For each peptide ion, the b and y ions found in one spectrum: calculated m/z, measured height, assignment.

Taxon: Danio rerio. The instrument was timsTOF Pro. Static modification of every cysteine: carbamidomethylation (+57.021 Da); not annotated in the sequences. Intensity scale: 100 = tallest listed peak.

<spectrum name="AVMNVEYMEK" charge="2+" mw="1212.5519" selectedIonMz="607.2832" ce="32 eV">
<peak_list>
<peak mz="276.1554" intensity="39" annotation="y2"/>
<peak mz="302.1533" intensity="56" annotation="b3"/>
<peak mz="407.1959" intensity="70" annotation="y3"/>
<peak mz="416.1962" intensity="26" annotation="b4"/>
<peak mz="515.2646" intensity="13" annotation="b5"/>
<peak mz="570.2592" intensity="47" annotation="y4"/>
<peak mz="644.3073" intensity="69" annotation="b6"/>
<peak mz="699.3018" intensity="73" annotation="y5"/>
<peak mz="798.3702" intensity="35" annotation="y6"/>
<peak mz="912.4131" intensity="100" annotation="y7"/>
<peak mz="1043.4536" intensity="26" annotation="y8"/>
</peak_list>
</spectrum>

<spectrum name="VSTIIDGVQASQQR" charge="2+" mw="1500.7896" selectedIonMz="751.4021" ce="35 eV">
<peak_list>
<peak mz="288.1554" intensity="99" annotation="b3"/>
<peak mz="303.1775" intensity="70" annotation="y2"/>
<peak mz="401.2395" intensity="100" annotation="b4"/>
<peak mz="431.2361" intensity="49" annotation="y3"/>
<peak mz="514.3235" intensity="29" annotation="b5"/>
<peak mz="518.2681" intensity="32" annotation="y4"/>
<peak mz="589.3052" intensity="100" annotation="y5"/>
<peak mz="629.3505" intensity="37" annotation="b6"/>
<peak mz="686.3719" intensity="25" annotation="b7"/>
<peak mz="717.3638" intensity="27" annotation="y6"/>
<peak mz="785.4404" intensity="48" annotation="b8"/>
<peak mz="816.4323" intensity="52" annotation="y7"/>
<peak mz="873.4537" intensity="43" annotation="y8"/>
<peak mz="913.4989" intensity="44" annotation="b9"/>
<peak mz="984.5360" intensity="25" annotation="b10"/>
<peak mz="988.4807" intensity="24" annotation="y9"/>
<peak mz="1101.5647" intensity="14" annotation="y10"/>
<peak mz="1214.6488" intensity="24" annotation="y11"/>
</peak_list>
</spectrum>

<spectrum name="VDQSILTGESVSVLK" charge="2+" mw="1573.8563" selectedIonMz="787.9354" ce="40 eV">
<peak_list>
<peak mz="215.1026" intensity="6" annotation="b2"/>
<peak mz="260.1969" intensity="34" annotation="y2"/>
<peak mz="343.1612" intensity="24" annotation="b3"/>
<peak mz="359.2653" intensity="14" annotation="y3"/>
<peak mz="430.1932" intensity="25" annotation="b4"/>
<peak mz="446.2973" intensity="57" annotation="y4"/>
<peak mz="543.2773" intensity="44" annotation="b5"/>
<peak mz="545.3657" intensity="12" annotation="y5"/>
<peak mz="632.3978" intensity="52" annotation="y6"/>
<peak mz="656.3614" intensity="41" annotation="b6"/>
<peak mz="757.4091" intensity="28" annotation="b7"/>
<peak mz="761.4404" intensity="20" annotation="y7"/>
<peak mz="814.4305" intensity="6" annotation="b8"/>
<peak mz="818.4618" intensity="100" annotation="y8"/>
<peak mz="919.5095" intensity="70" annotation="y9"/>
<peak mz="1032.5935" intensity="63" annotation="y10"/>
<peak mz="1145.6776" intensity="25" annotation="y11"/>
<peak mz="1232.7096" intensity="18" annotation="y12"/>
</peak_list>
</spectrum>

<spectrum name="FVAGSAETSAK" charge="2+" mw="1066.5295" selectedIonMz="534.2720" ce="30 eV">
<peak_list>
<peak mz="305.1819" intensity="36" annotation="y3"/>
<peak mz="406.2296" intensity="22" annotation="y4"/>
<peak mz="462.2347" intensity="19" annotation="b5"/>
<peak mz="535.2722" intensity="41" annotation="y5"/>
<peak mz="606.3093" intensity="23" annotation="y6"/>
<peak mz="693.3414" intensity="43" annotation="y7"/>
<peak mz="750.3629" intensity="57" annotation="y8"/>
<peak mz="821.4000" intensity="100" annotation="y9"/>
<peak mz="850.3941" intensity="28" annotation="b9"/>
<peak mz="920.4683" intensity="29" annotation="y10"/>
</peak_list>
</spectrum>

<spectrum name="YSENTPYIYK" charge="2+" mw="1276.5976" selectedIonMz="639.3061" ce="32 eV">
<peak_list>
<peak mz="251.1026" intensity="93" annotation="b2"/>
<peak mz="310.1761" intensity="100" annotation="y2"/>
<peak mz="380.1452" intensity="15" annotation="b3"/>
<peak mz="423.2602" intensity="34" annotation="y3"/>
<peak mz="494.1881" intensity="85" annotation="b4"/>
<peak mz="586.3235" intensity="48" annotation="y4"/>
<peak mz="595.2358" intensity="43" annotation="b5"/>
<peak mz="683.3763" intensity="75" annotation="y5"/>
<peak mz="784.4240" intensity="56" annotation="y6"/>
<peak mz="898.4669" intensity="15" annotation="y7"/>
<peak mz="1027.5095" intensity="61" annotation="y8"/>
<peak mz="1114.5415" intensity="18" annotation="y9"/>
</peak_list>
</spectrum>

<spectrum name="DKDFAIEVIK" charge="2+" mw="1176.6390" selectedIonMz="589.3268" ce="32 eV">
<peak_list>
<peak mz="244.1292" intensity="36" annotation="b2"/>
<peak mz="260.1969" intensity="56" annotation="y2"/>
<peak mz="359.1561" intensity="100" annotation="b3"/>
<peak mz="359.2653" intensity="9" annotation="y3"/>
<peak mz="506.2245" intensity="25" annotation="b4"/>
<peak mz="577.2617" intensity="31" annotation="b5"/>
<peak mz="690.3457" intensity="43" annotation="b6"/>
<peak mz="819.3883" intensity="27" annotation="b7"/>
<peak mz="819.4975" intensity="32" annotation="y7"/>
<peak mz="918.4567" intensity="7" annotation="b8"/>
<peak mz="934.5244" intensity="17" annotation="y8"/>
<peak mz="1031.5408" intensity="15" annotation="b9"/>
</peak_list>
</spectrum>

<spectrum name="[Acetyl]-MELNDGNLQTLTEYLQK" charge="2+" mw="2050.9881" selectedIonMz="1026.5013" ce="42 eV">
<peak_list>
<peak mz="275.1714" intensity="78" annotation="y2"/>
<peak mz="303.1009" intensity="76" annotation="b2"/>
<peak mz="388.2554" intensity="74" annotation="y3"/>
<peak mz="416.1850" intensity="96" annotation="b3"/>
<peak mz="530.2279" intensity="57" annotation="b4"/>
<peak mz="551.3188" intensity="100" annotation="y4"/>
<peak mz="645.2549" intensity="93" annotation="b5"/>
<peak mz="680.3614" intensity="63" annotation="y5"/>
<peak mz="702.2763" intensity="41" annotation="b6"/>
<peak mz="781.4091" intensity="42" annotation="y6"/>
<peak mz="816.3193" intensity="49" annotation="b7"/>
<peak mz="894.4931" intensity="42" annotation="y7"/>
<peak mz="929.4033" intensity="50" annotation="b8"/>
<peak mz="995.5408" intensity="37" annotation="y8"/>
<peak mz="1057.4619" intensity="13" annotation="b9"/>
<peak mz="1123.5994" intensity="28" annotation="y9"/>
<peak mz="1158.5095" intensity="14" annotation="b10"/>
<peak mz="1236.6835" intensity="13" annotation="y10"/>
<peak mz="1350.7263" intensity="29" annotation="y11"/>
</peak_list>
</spectrum>

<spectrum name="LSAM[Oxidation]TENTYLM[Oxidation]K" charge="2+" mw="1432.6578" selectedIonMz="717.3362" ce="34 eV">
<peak_list>
<peak mz="272.1605" intensity="30" annotation="b3"/>
<peak mz="294.1482" intensity="74" annotation="y2"/>
<peak mz="407.2323" intensity="54" annotation="y3"/>
<peak mz="419.1959" intensity="57" annotation="b4"/>
<peak mz="520.2436" intensity="46" annotation="b5"/>
<peak mz="570.2956" intensity="25" annotation="y4"/>
<peak mz="649.2861" intensity="100" annotation="b6"/>
<peak mz="671.3433" intensity="11" annotation="y5"/>
<peak mz="763.3291" intensity="38" annotation="b7"/>
<peak mz="785.3862" intensity="26" annotation="y6"/>
<peak mz="914.4288" intensity="42" annotation="y7"/>
<peak mz="1015.4765" intensity="79" annotation="y8"/>
<peak mz="1027.4401" intensity="38" annotation="b9"/>
<peak mz="1162.5118" intensity="51" annotation="y9"/>
<peak mz="1320.5811" intensity="22" annotation="y11"/>
</peak_list>
</spectrum>

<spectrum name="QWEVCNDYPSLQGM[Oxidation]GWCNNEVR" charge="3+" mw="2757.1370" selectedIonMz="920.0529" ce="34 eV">
<peak_list>
<peak mz="403.2299" intensity="78" annotation="y3"/>
<peak mz="517.2729" intensity="24" annotation="y4"/>
<peak mz="631.3158" intensity="24" annotation="y5"/>
<peak mz="791.3464" intensity="80" annotation="y6"/>
<peak mz="832.3694" intensity="80" annotation="y14^2"/>
<peak mz="913.9011" intensity="76" annotation="y15^2"/>
<peak mz="932.3567" intensity="27" annotation="b7"/>
<peak mz="1034.4473" intensity="100" annotation="y8"/>
<peak mz="1095.4200" intensity="24" annotation="b8"/>
</peak_list>
</spectrum>

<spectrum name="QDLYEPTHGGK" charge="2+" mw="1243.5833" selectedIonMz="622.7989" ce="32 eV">
<peak_list>
<peak mz="261.1557" intensity="39" annotation="y3"/>
<peak mz="357.1768" intensity="30" annotation="b3"/>
<peak mz="398.2146" intensity="82" annotation="y4"/>
<peak mz="499.2623" intensity="56" annotation="y5"/>
<peak mz="596.3151" intensity="100" annotation="y6"/>
<peak mz="649.2828" intensity="12" annotation="b5"/>
<peak mz="725.3577" intensity="88" annotation="y7"/>
<peak mz="888.4210" intensity="44" annotation="y8"/>
<peak mz="1098.4851" intensity="26" annotation="b10"/>
<peak mz="1116.5320" intensity="30" annotation="y10"/>
</peak_list>
</spectrum>

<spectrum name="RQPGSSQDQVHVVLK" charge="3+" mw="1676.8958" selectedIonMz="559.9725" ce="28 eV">
<peak_list>
<peak mz="260.1969" intensity="79" annotation="y2"/>
<peak mz="285.1670" intensity="33" annotation="b2"/>
<peak mz="298.2000" intensity="55" annotation="y5^2"/>
<peak mz="307.1562" intensity="27" annotation="b6^2"/>
<peak mz="347.7342" intensity="21" annotation="y6^2"/>
<peak mz="359.2653" intensity="54" annotation="y3"/>
<peak mz="371.1855" intensity="36" annotation="b7^2"/>
<peak mz="411.7634" intensity="14" annotation="y7^2"/>
<peak mz="428.6990" intensity="31" annotation="b8^2"/>
<peak mz="439.2412" intensity="42" annotation="b4"/>
<peak mz="458.3337" intensity="24" annotation="y4"/>
<peak mz="469.2769" intensity="27" annotation="y8^2"/>
<peak mz="492.7283" intensity="37" annotation="b9^2"/>
<peak mz="526.2732" intensity="38" annotation="b5"/>
<peak mz="533.3062" intensity="25" annotation="y9^2"/>
<peak mz="542.2625" intensity="20" annotation="b10^2"/>
<peak mz="595.3926" intensity="78" annotation="y5"/>
<peak mz="610.7920" intensity="100" annotation="b11^2"/>
<peak mz="613.3052" intensity="40" annotation="b6"/>
<peak mz="660.3262" intensity="57" annotation="b12^2"/>
<peak mz="694.4610" intensity="39" annotation="y6"/>
<peak mz="697.3754" intensity="17" annotation="y13^2"/>
<peak mz="709.8604" intensity="47" annotation="b13^2"/>
<peak mz="741.3638" intensity="15" annotation="b7"/>
<peak mz="766.4024" intensity="33" annotation="b14^2"/>
<peak mz="822.5196" intensity="14" annotation="y7"/>
<peak mz="856.3907" intensity="47" annotation="b8"/>
<peak mz="937.5466" intensity="22" annotation="y8"/>
<peak mz="984.4493" intensity="23" annotation="b9"/>
<peak mz="1065.6051" intensity="5" annotation="y9"/>
<peak mz="1083.5178" intensity="11" annotation="b10"/>
<peak mz="1152.6372" intensity="10" annotation="y10"/>
</peak_list>
</spectrum>

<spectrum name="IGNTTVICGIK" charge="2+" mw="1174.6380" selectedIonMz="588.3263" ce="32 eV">
<peak_list>
<peak mz="317.2183" intensity="75" annotation="y3"/>
<peak mz="477.2490" intensity="100" annotation="y4"/>
<peak mz="487.2511" intensity="61" annotation="b5"/>
<peak mz="590.3331" intensity="16" annotation="y5"/>
<peak mz="689.4015" intensity="86" annotation="y6"/>
<peak mz="699.4036" intensity="28" annotation="b7"/>
<peak mz="790.4492" intensity="31" annotation="y7"/>
<peak mz="859.4342" intensity="22" annotation="b8"/>
<peak mz="891.4968" intensity="61" annotation="y8"/>
<peak mz="916.4557" intensity="16" annotation="b9"/>
<peak mz="1005.5397" intensity="16" annotation="y9"/>
<peak mz="1029.5398" intensity="16" annotation="b10"/>
<peak mz="1062.5612" intensity="14" annotation="y10"/>
</peak_list>
</spectrum>

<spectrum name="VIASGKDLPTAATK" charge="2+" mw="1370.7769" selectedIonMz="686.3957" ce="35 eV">
<peak_list>
<peak mz="213.1598" intensity="33" annotation="b2"/>
<peak mz="248.1605" intensity="25" annotation="y2"/>
<peak mz="284.1969" intensity="32" annotation="b3"/>
<peak mz="319.1976" intensity="19" annotation="y3"/>
<peak mz="371.2289" intensity="34" annotation="b4"/>
<peak mz="390.2347" intensity="55" annotation="y4"/>
<peak mz="428.2504" intensity="33" annotation="b5"/>
<peak mz="491.2824" intensity="45" annotation="y5"/>
<peak mz="556.3453" intensity="36" annotation="b6"/>
<peak mz="588.3351" intensity="100" annotation="y6"/>
<peak mz="671.3723" intensity="67" annotation="b7"/>
<peak mz="701.4192" intensity="43" annotation="y7"/>
<peak mz="784.4564" intensity="31" annotation="b8"/>
<peak mz="816.4462" intensity="78" annotation="y8"/>
<peak mz="881.5091" intensity="12" annotation="b9"/>
<peak mz="944.5411" intensity="17" annotation="y9"/>
<peak mz="982.5568" intensity="19" annotation="b10"/>
<peak mz="1001.5626" intensity="7" annotation="y10"/>
<peak mz="1053.5939" intensity="14" annotation="b11"/>
<peak mz="1088.5946" intensity="17" annotation="y11"/>
<peak mz="1124.6310" intensity="6" annotation="b12"/>
<peak mz="1159.6317" intensity="31" annotation="y12"/>
<peak mz="1272.7158" intensity="17" annotation="y13"/>
</peak_list>
</spectrum>

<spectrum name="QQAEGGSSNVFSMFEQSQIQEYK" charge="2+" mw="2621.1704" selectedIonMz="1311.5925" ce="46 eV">
<peak_list>
<peak mz="310.1761" intensity="72" annotation="y2"/>
<peak mz="439.2187" intensity="94" annotation="y3"/>
<peak mz="514.2256" intensity="100" annotation="b5"/>
<peak mz="567.2773" intensity="36" annotation="y4"/>
<peak mz="680.3614" intensity="45" annotation="y5"/>
<peak mz="745.3111" intensity="23" annotation="b8"/>
<peak mz="808.4199" intensity="17" annotation="y6"/>
<peak mz="895.4520" intensity="58" annotation="y7"/>
<peak mz="1105.4908" intensity="45" annotation="b11"/>
</peak_list>
</spectrum>